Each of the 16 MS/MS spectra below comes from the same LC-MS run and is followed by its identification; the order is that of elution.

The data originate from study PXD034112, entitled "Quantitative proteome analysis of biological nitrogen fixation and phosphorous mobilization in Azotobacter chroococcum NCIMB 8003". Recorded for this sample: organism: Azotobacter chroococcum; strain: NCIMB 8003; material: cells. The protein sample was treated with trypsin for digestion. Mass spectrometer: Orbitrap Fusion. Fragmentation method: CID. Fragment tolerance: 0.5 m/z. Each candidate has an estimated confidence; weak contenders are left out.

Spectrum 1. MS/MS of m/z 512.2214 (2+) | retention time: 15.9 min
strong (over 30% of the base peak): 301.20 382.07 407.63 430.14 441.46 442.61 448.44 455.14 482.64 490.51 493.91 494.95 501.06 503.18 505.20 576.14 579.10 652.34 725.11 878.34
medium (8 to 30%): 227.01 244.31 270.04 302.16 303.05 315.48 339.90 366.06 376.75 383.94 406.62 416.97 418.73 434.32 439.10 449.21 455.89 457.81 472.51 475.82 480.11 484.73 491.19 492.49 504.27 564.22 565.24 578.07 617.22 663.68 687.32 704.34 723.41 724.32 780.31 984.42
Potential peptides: {"GADGM[+15.9949]AGM[+15.9949]PGK": "99%"}
Monoisotopic mass: 1022.4161 Da | Explained intensity: 22%
Peak assignments:
* 301.20 = y3+ or b4+
* 430.14 = y4-H2O+ or b5-H2O+
* 448.44 = y9++ or y4+
* 503.18 = precursor-H2O++
* 505.20 = y5+
* 576.14 = y6+ or b7+
* 723.41 = y7+
* 780.31 = y8+

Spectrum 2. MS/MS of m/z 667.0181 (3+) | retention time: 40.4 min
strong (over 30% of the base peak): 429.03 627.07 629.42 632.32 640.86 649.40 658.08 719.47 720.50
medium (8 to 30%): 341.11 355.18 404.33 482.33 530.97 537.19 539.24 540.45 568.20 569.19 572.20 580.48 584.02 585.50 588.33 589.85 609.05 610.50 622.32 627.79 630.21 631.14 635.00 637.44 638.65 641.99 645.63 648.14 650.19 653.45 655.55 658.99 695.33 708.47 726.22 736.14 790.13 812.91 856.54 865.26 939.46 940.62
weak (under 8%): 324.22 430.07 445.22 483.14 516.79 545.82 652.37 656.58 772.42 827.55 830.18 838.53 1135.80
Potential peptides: {"IRPDKDVDGFHPYNIGR": "99%"}
Monoisotopic mass: 1998.0072 Da | Explained intensity: 38%
Peak assignments:
* 429.03 = y7++
* 482.33 = b4+
* 530.97 = y9++
* 572.20 = b10++
* 588.33 = y10++
* 610.50 = b5+
* 622.32 = y5+
* 640.86 = b11++
* 695.33 = y12++
* 708.47 = b6-NH3+
* 719.47 = y6+
* 720.50 = y6+ isotope
* 838.53 = y7-H2O+
* 856.54 = y7+
* 939.46 = b8+

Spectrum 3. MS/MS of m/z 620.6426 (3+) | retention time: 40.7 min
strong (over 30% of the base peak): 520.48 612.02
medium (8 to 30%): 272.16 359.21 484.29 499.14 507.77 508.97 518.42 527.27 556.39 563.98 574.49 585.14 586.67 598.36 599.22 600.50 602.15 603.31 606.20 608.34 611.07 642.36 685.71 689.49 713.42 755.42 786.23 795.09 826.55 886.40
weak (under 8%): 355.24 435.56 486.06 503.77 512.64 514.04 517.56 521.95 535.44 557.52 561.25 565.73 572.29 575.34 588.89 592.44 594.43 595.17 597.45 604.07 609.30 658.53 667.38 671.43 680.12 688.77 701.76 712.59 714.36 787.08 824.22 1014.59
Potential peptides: {"FRAEQTDSVLDNPDPR": "90%"}
Monoisotopic mass: 1858.8810 Da | Explained intensity: 19%
Peak assignments:
* 272.16 = y2+
* 484.29 = y4+
* 508.97 = b9-H2O++
* 574.49 = b10++
* 598.36 = y5+
* 713.42 = y6+
* 714.36 = y6+ isotope
* 795.09 = b14++
* 826.55 = y7+

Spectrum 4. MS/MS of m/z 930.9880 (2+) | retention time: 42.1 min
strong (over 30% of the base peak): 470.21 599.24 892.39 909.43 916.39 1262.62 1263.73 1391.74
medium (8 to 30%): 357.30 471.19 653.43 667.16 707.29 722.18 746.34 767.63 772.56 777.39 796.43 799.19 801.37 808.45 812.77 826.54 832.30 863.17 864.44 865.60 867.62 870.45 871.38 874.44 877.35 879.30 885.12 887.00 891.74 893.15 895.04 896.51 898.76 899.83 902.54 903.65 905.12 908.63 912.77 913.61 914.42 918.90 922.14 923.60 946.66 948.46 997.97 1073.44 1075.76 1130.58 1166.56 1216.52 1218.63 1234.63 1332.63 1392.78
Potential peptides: {"TVRGEVVASTFDEPPTR": "90%"}
Monoisotopic mass: 1859.9377 Da | Explained intensity: 33%
Peak assignments:
* 357.30 = b3+
* 470.21 = y4+
* 471.19 = y4+ isotope
* 599.24 = y5+
* 922.14 = precursor-H2O++
* 1130.58 = b11-NH3+
* 1262.62 = b12+
* 1263.73 = b12+ isotope
* 1391.74 = b13+
* 1392.78 = b13+ isotope

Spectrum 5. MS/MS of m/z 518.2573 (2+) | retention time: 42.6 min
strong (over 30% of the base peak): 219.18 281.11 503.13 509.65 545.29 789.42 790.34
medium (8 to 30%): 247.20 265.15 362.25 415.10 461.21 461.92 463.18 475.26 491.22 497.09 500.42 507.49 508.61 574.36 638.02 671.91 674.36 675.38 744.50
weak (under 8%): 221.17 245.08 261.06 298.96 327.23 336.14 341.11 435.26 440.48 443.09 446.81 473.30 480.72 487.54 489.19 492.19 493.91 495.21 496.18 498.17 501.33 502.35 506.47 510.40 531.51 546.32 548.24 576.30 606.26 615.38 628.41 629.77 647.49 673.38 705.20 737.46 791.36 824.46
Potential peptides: {"FVDEPC[+57.0215]LR": "85%"}
Monoisotopic mass: 1034.4855 Da | Explained intensity: 44%
Peak assignments:
* 219.18 = a2+
* 247.20 = b2+
* 362.25 = b3+
* 473.30 = b4-H2O+
* 491.22 = b4+
* 492.19 = b4+ isotope
* 509.65 = precursor-H2O++
* 545.29 = y4+
* 546.32 = y4+ isotope
* 674.36 = y5+
* 789.42 = y6+
* 790.34 = y6+ isotope

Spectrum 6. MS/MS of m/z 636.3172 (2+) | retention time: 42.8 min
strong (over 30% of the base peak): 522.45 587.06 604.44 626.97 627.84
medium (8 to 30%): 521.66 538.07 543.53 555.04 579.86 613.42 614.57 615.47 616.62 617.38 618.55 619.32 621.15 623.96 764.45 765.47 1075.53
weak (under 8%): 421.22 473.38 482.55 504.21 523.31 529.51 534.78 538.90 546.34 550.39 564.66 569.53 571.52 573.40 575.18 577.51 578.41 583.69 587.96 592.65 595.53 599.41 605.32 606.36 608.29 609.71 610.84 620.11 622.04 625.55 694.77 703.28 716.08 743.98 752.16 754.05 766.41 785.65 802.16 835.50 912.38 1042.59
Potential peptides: {"VPYM[+15.9949]QSEVFR": "98%"}
Monoisotopic mass: 1270.6016 Da | Explained intensity: 24%
Peak assignments:
* 421.22 = y3+
* 550.39 = y4+
* 587.06 = y9++
* 626.97 = precursor-H2O++
* 765.47 = y6+
* 766.41 = y6+ isotope
* 912.38 = y7+
* 1075.53 = y8+

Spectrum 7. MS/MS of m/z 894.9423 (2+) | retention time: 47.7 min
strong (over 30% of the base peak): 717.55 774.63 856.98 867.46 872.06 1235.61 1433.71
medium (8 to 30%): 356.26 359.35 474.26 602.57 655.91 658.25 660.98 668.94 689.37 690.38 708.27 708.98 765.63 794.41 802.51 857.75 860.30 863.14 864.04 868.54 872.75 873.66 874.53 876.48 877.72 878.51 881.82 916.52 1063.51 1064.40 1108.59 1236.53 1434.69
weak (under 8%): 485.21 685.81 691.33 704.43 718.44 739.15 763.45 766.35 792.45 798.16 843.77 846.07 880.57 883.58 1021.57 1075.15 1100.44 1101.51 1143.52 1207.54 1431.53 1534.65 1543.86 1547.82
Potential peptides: {"LQNPTGDM[+15.9949]NLSQDLAR": "99%"}
Monoisotopic mass: 1787.8472 Da | Explained intensity: 45%
Peak assignments:
* 356.26 = b3+
* 359.35 = y3+
* 474.26 = y4+
* 668.94 = y12++
* 689.37 = y6+
* 708.27 = b7-H2O+ or y13-H2O++
* 717.55 = y13++
* 765.63 = y14-H2O++
* 774.63 = y14++
* 802.51 = y7+
* 916.52 = y8+
* 1063.51 = y9+
* 1064.40 = y9+ isotope
* 1100.44 = b10+
* 1235.61 = y11+
* 1236.53 = y11+ isotope
* 1433.71 = y13+
* 1434.69 = y13+ isotope
* 1543.86 = b14+
* 1547.82 = y14+

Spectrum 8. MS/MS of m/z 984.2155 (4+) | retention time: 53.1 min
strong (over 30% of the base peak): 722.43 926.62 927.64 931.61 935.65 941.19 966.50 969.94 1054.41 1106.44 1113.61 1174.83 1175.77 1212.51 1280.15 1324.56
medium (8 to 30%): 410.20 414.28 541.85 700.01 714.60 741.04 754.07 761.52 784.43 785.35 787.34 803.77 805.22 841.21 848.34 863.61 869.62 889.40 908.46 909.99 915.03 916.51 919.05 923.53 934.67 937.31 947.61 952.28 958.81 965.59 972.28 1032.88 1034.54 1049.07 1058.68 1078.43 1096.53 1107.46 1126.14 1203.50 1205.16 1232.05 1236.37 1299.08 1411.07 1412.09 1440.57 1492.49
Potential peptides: {"NLADFM[+15.9949]NQYPQTSTTVEGHTDSVGTDAYNQKLSER": "90%"}
Monoisotopic mass: 3932.7759 Da | Explained intensity: 29%
Peak assignments:
* 414.28 = b4+
* 741.04 = y13++
* 784.43 = y14++
* 805.22 = b7-NH3+
* 941.19 = y26+++
* 969.94 = b17-H2O++
* 1054.41 = y19++
* 1096.53 = b9-NH3+
* 1113.61 = b9+
* 1212.51 = y32+++
* 1236.37 = y33+++
* 1299.08 = y24++
* 1324.56 = y11+
* 1411.07 = y26++

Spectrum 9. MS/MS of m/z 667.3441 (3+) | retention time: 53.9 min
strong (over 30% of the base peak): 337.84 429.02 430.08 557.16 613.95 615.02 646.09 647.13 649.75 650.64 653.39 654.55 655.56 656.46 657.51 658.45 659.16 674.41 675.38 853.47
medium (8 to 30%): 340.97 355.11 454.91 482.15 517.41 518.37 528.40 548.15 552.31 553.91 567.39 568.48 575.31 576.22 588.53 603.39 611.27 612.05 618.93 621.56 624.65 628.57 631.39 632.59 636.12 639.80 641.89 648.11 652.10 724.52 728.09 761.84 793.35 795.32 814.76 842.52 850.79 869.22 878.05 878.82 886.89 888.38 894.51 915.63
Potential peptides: {"LHGISTGEVAM[+15.9949]DVPTMVAR": "90%"}
Monoisotopic mass: 1998.9867 Da | Explained intensity: 14%
Peak assignments:
* 337.84 = y6++
* 518.37 = y9++
* 553.91 = y10++
* 557.16 = b11++
* 603.39 = y11++
* 674.41 = y6+
* 795.32 = b8+
* 878.05 = b17++
* 888.38 = y8+
* 894.51 = b9+

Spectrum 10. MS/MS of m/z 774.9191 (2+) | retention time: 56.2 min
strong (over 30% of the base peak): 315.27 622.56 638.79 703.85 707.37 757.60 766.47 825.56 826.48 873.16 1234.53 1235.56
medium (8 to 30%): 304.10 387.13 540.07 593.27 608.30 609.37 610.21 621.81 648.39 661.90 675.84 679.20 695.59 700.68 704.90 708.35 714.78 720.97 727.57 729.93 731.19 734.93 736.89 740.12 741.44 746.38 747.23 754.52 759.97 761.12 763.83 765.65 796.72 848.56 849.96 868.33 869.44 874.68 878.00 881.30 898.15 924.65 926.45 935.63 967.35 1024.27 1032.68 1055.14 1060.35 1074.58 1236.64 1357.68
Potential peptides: {"AAYPSSVLM[+15.9949]NAIPAK": "90%"}
Monoisotopic mass: 1547.8018 Da | Explained intensity: 16%
Peak assignments:
* 315.27 = y3+
* 622.56 = y12++
* 703.85 = y13++
* 873.16 = y8+
* 1234.53 = b12+

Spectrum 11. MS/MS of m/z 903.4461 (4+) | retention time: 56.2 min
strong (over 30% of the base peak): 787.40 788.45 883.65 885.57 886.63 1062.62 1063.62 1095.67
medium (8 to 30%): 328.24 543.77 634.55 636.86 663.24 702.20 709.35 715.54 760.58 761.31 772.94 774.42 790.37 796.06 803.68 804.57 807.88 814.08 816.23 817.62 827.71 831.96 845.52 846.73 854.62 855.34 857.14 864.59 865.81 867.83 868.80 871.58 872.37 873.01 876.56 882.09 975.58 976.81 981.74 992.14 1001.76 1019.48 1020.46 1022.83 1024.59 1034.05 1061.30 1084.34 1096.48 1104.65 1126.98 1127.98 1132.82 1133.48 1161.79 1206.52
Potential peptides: {"DVLVNEYGVEGNRVDSVGYGESRPVADNATESGR": "90%"}
Monoisotopic mass: 3609.6932 Da | Explained intensity: 15%
Peak assignments:
* 328.24 = b3+
* 772.94 = b14++
* 883.65 = y17++
* 1019.48 = y10+
* 1020.46 = y10+ isotope
* 1095.67 = y31+++
* 1161.79 = y22++

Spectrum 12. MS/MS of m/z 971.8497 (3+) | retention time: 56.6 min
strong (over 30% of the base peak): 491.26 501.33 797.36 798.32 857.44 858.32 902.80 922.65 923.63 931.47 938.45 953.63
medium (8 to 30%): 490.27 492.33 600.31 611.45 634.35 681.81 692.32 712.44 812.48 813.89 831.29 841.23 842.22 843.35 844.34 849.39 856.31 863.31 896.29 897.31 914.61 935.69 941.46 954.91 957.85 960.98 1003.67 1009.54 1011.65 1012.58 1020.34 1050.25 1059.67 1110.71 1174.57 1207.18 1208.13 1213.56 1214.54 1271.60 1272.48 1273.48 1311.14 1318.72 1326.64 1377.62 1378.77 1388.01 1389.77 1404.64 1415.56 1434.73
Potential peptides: {"KPAVEDVPVLEGQGAAGNAVDVPQAPEQK": "90%"}
Monoisotopic mass: 2912.4880 Da | Explained intensity: 23%
Peak assignments:
* 501.33 = y4+
* 681.81 = b13++
* 712.44 = y14++
* 797.36 = y7+
* 798.32 = y7+ isotope
* 896.29 = y8+
* 902.80 = b19++
* 935.69 = b9+
* 1009.54 = b21++
* 1011.65 = y9+
* 1050.25 = b22-H2O++
* 1110.71 = y10+
* 1207.18 = b25++

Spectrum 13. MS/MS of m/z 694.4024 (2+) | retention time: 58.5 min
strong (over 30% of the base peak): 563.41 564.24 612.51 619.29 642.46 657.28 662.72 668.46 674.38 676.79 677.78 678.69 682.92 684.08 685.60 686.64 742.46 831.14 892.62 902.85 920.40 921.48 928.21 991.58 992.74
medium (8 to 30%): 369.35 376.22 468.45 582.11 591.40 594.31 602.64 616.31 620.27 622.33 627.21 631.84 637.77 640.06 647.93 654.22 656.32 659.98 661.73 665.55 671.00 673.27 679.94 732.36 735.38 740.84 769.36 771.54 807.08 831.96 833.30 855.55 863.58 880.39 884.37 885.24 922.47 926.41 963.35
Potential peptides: {"ALVLASTLDQATGK": "99%"}
Monoisotopic mass: 1386.7718 Da | Explained intensity: 25%
Peak assignments:
* 369.35 = a4+
* 376.22 = y4+
* 468.45 = b5+
* 619.29 = y6+
* 620.27 = y6+ isotope
* 656.32 = b7+
* 685.60 = precursor-H2O++
* 732.36 = y7+
* 769.36 = b8+
* 833.30 = y8+
* 884.37 = b9+
* 920.40 = y9+
* 921.48 = y9+ isotope
* 991.58 = y10+

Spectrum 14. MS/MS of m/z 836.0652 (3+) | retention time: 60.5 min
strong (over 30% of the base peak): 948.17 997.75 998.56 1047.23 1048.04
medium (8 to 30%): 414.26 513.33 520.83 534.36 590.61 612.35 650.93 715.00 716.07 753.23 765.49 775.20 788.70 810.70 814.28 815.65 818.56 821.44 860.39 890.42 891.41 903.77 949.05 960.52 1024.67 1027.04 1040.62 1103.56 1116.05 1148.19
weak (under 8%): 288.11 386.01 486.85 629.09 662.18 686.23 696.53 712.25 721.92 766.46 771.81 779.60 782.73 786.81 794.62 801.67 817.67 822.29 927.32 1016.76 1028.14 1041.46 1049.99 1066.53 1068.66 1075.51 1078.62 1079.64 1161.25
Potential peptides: {"DAGGLVVDSYTKPYPYM[+15.9949]DDDIR": "99%"}
Monoisotopic mass: 2505.1370 Da | Explained intensity: 44%
Peak assignments:
* 288.11 = y2+
* 414.26 = b5+
* 513.33 = b6+
* 520.83 = y8++
* 612.35 = b7+
* 650.93 = y10++
* 715.00 = y11++
* 765.49 = y12++
* 890.42 = y14++
* 948.17 = y15++
* 997.75 = y16++
* 1040.62 = y8+
* 1041.46 = y8+ isotope
* 1047.23 = y17++
* 1078.62 = b11+
* 1103.56 = y18++

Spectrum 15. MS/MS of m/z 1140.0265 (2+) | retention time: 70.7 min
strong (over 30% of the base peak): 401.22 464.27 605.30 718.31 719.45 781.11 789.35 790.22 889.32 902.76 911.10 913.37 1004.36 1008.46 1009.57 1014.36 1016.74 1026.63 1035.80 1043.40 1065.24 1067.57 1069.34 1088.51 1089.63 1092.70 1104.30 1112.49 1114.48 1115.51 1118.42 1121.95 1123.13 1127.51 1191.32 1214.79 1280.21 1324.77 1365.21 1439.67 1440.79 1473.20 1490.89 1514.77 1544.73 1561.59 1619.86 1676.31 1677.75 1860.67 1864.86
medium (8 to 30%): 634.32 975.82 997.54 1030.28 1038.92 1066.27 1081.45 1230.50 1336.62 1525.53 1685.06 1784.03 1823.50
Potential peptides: {"GDIMADGPSTDMGELALGQNMR": "90%"}
Monoisotopic mass: 2278.0028 Da | Explained intensity: 19%
Peak assignments:
* 605.30 = y5+
* 718.31 = y6+
* 789.35 = y7+
* 790.22 = y7+ isotope
* 997.54 = y19++
* 1088.51 = y10+
* 1191.32 = b12+
* 1230.50 = b13-H2O+
* 1561.59 = b16+
* 1619.86 = y15+

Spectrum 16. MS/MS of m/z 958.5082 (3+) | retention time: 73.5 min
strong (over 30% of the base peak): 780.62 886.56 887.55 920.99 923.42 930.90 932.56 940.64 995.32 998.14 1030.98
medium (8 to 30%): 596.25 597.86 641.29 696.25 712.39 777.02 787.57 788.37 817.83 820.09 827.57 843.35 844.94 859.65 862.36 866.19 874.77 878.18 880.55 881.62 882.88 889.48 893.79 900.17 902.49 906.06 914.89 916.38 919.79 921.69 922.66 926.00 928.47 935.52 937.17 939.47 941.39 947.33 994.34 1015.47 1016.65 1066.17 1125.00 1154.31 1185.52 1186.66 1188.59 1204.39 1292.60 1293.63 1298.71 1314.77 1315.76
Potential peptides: {"LGFAVAHAIDPEAPAVEGLEPEATELAR": "90%"}
Monoisotopic mass: 2872.4607 Da | Explained intensity: 32%
Peak assignments:
* 696.25 = b7+
* 780.62 = b16++
* 844.94 = b17++
* 862.36 = b9-H2O+
* 880.55 = b9+
* 886.56 = y8+
* 887.55 = y8+ isotope
* 920.99 = y27+++ or b19-H2O++
* 995.32 = b10+
* 1015.47 = y9+
* 1185.52 = y11+
* 1186.66 = y11+ isotope
* 1292.60 = b13+
* 1293.63 = b13+ isotope
* 1314.77 = b26++ or y12+